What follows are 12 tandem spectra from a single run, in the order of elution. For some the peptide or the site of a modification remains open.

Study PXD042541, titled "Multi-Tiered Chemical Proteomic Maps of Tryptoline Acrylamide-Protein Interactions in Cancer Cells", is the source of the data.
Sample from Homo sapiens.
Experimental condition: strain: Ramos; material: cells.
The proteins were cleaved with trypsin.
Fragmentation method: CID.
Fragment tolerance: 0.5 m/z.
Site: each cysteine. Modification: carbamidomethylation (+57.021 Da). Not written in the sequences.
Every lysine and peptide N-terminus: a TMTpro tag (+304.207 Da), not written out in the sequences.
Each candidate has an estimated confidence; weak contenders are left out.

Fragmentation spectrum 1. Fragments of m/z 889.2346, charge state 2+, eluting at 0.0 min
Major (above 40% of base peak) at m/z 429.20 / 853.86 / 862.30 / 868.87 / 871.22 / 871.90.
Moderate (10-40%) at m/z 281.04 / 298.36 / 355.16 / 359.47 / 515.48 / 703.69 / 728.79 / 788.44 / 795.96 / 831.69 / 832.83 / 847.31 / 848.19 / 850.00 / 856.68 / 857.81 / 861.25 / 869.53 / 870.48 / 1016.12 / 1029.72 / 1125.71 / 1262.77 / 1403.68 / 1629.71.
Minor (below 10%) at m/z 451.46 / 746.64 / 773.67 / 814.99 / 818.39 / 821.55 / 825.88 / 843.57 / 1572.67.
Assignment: unknown

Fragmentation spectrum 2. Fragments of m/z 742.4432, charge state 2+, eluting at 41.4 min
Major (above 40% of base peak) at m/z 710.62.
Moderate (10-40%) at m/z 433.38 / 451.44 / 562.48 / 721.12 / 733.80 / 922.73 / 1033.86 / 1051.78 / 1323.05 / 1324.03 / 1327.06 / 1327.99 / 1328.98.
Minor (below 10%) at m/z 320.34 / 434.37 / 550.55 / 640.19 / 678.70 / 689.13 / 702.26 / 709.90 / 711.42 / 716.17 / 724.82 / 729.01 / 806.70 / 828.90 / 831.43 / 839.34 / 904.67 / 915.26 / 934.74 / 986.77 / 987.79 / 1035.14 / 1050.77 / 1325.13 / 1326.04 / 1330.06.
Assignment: QEPFQVK (prob. 65%)
Annotated peaks: 433.38 (b1) | 451.44 (y1) | 550.55 (y2) | 562.48 (b2) | 678.70 (y3) | 733.80 (precursor-H2O^2+) | 806.70 (b4) | 904.67 (y5-H2O) | 922.73 (y5) | 934.74 (b5) | 1033.86 (b6) | 1051.78 (y6)

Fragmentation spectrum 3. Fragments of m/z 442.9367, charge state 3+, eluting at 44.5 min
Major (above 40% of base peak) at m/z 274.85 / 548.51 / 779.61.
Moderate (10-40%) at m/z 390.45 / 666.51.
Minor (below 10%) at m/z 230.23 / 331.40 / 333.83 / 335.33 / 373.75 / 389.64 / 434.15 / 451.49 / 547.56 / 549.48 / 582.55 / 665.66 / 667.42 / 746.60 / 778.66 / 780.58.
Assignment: unassigned

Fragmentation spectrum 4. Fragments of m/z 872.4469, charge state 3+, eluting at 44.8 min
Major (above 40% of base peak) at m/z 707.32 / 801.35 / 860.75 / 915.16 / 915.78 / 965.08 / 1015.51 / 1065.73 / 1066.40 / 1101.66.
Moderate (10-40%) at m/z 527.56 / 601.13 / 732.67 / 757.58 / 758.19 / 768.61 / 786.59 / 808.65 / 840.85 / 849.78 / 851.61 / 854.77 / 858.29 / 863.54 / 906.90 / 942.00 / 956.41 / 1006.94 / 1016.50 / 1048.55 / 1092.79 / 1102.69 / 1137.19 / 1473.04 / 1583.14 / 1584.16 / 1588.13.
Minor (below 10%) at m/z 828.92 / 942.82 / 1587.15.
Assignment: GTQVGVALGDLQASVYSCMAQR (prob. 55%)
Annotated peaks: 707.32 (y12^2+) | 758.19 (b13^2+) | 801.35 (b14^2+) | 915.78 (y7) | 1101.66 (y9) | 1102.69 (y9 M+1)

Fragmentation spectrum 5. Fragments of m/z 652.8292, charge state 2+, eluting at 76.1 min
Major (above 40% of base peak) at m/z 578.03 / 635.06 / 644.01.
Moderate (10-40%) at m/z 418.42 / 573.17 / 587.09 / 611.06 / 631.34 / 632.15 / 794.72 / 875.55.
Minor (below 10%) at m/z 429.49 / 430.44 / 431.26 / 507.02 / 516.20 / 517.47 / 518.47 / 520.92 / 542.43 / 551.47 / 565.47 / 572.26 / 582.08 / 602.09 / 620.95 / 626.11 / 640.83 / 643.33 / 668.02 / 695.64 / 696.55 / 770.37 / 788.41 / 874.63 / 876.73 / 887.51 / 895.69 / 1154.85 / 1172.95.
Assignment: no confident match

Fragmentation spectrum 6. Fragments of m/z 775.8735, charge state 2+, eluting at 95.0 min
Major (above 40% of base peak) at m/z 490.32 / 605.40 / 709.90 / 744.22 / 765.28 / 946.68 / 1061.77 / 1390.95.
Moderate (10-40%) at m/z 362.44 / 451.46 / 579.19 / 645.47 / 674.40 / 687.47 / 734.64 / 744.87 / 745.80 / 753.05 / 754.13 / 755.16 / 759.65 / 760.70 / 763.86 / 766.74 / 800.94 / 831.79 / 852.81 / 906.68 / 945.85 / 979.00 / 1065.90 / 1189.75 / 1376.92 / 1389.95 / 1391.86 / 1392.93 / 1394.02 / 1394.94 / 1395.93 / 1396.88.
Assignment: GPWWDDWER (prob. 70%)
Annotated peaks: 362.44 (b1) | 490.32 (y3) | 605.40 (y4) | 645.47 (b3) | 831.79 (b4) | 906.68 (y6) | 946.68 (b5) | 1061.77 (b6) | 1189.75 (y8) | 1376.92 (b8)

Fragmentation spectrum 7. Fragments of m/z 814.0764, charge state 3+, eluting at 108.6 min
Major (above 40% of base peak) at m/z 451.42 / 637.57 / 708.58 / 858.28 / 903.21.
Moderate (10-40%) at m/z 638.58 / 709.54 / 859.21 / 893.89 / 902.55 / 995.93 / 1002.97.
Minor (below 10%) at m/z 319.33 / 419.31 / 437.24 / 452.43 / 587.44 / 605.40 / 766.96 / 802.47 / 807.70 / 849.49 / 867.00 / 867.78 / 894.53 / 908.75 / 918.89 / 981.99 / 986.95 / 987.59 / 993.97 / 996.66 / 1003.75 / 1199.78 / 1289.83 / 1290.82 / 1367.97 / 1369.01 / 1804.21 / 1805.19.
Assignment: unknown

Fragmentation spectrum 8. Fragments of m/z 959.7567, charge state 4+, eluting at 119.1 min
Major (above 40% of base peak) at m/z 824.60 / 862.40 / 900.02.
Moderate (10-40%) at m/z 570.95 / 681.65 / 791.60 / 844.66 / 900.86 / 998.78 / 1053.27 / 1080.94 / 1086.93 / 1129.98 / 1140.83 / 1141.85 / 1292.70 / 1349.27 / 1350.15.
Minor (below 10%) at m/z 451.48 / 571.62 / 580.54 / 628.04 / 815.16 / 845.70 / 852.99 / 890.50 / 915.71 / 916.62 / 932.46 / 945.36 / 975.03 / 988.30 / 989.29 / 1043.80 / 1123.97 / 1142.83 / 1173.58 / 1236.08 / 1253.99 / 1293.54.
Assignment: DCFIIYQGHHGDVGAPIADVILPGAAYTEK (prob. 90%)
PTMs: only the fixed ones
Monoisotopic mass: 3834.9900 Da
Protein match: NADH-ubiquinone oxidoreductase 75 kDa subunit, mitochondrial (NDUFS1, P28331)
Annotated peaks: 451.48 (y1) | 570.95 (y8^2+) | 580.54 (y2) | 681.65 (y3) | 844.66 (y4) | 845.70 (y4 M+1) | 915.71 (y5) | 916.62 (y5 M+1) | 988.30 (b15^2+) | 1043.80 (y7) | 1140.83 (y8) | 1141.85 (y8 M+1) | 1253.99 (y9)

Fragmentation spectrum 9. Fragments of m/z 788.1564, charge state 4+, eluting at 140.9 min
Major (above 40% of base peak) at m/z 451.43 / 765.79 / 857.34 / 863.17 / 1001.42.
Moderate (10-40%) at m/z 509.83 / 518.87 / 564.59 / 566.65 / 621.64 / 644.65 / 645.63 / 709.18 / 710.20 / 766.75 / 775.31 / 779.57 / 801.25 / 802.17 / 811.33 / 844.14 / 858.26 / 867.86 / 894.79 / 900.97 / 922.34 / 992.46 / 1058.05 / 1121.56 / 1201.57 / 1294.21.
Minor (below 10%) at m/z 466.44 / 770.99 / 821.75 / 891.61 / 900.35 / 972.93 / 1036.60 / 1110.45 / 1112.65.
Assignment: KERPSGSSLHTHGSTGTAEGGNMSR (prob. 75%)
Annotated peaks: 710.20 (y22^3+) | 801.25 (b18^3+) | 857.34 (y17^2+) | 863.17 (b20^3+) | 891.61 (y18-H2O^2+) | 900.35 (y18^2+) | 922.34 (y9) | 972.93 (y20^2+) | 992.46 (b13^2+ or b24^3+)

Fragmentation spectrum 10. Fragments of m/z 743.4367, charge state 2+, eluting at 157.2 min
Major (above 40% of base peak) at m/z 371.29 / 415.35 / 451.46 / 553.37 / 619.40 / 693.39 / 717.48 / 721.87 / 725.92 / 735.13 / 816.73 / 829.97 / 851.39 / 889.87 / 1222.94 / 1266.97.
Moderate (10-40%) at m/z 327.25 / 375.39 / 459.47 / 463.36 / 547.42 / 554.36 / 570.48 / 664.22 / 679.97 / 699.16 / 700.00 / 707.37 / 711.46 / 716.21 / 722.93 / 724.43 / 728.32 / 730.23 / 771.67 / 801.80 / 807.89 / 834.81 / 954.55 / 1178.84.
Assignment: unknown

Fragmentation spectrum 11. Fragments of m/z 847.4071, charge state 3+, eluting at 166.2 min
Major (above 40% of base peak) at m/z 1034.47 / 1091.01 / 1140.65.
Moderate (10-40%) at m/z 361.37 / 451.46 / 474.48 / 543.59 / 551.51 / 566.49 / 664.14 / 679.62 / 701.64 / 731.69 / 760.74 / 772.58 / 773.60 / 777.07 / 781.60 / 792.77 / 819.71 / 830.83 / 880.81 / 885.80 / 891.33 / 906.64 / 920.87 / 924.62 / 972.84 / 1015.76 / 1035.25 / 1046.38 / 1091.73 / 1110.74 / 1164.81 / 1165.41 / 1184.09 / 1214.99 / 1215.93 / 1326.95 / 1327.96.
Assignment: none found

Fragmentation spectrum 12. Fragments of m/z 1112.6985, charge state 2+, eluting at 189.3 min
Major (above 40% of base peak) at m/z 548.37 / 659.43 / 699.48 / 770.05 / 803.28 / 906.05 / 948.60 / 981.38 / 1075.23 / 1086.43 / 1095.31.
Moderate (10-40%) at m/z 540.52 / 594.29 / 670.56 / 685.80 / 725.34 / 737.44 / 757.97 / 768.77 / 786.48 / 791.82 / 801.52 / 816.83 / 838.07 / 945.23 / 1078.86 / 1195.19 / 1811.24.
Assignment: unassigned